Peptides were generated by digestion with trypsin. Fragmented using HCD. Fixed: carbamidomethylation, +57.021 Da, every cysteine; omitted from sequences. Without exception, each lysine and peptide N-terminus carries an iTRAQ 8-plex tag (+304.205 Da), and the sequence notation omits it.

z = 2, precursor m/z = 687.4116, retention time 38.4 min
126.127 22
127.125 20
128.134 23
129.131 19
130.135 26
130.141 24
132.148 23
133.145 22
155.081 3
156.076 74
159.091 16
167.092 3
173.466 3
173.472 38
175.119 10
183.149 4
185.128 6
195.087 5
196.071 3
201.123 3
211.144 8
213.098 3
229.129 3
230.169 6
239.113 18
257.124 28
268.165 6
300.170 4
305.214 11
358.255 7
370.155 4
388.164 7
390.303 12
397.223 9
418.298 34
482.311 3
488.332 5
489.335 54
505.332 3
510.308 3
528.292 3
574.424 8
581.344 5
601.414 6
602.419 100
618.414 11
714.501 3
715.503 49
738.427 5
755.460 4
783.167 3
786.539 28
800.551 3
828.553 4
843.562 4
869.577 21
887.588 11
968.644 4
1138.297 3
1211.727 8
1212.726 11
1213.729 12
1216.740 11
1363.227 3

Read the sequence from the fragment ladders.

Precursor m/z = 687.4116, charge = 2+, neutral mass = 1372.809 Da.

y series, C-terminal end first, starting from the mass of water plus a proton (19.018):
y1 156.076: +137.058 = H
y2 257.124: +101.048 = T
y3 388.164: +131.040 = M
From the last y ion to the whole peptide (MH+): 985.65 = a gap of unknown composition

b series, read from the N-terminus, beginning at a proton (1.007):
b1 418.298: +417.291 = L/I with the terminal +304.21
b2 489.335: +71.037 = A
b3 602.419: +113.084 = L/I
b4 715.503: +113.084 = L/I
b5 786.539: +71.036 = A
b6 887.588: +101.049 = T

Between the cleavages of b 887.588 and y 388.164, by the precursor mass: 99.07 = V

Spectrum assigned to LALLATVMTH (calc. 1372.806 Da). The ladders do not distinguish L from I.

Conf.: firm
Peak labels: y1 (156.076) | AL internal (185.128) | TV internal (201.123) | y2-H2O (239.113) | y2 (257.124) | tag ion (305.214) | y3-H2O (370.155) | y3 (388.164) | a1 (390.303) | b1 (418.298) | b2 (489.335) | a3 (574.424) | b3 (602.419) | b4 (715.503) | b5 (786.539) | b6-H2O (869.577) | b6 (887.588) | b7-H2O (968.644)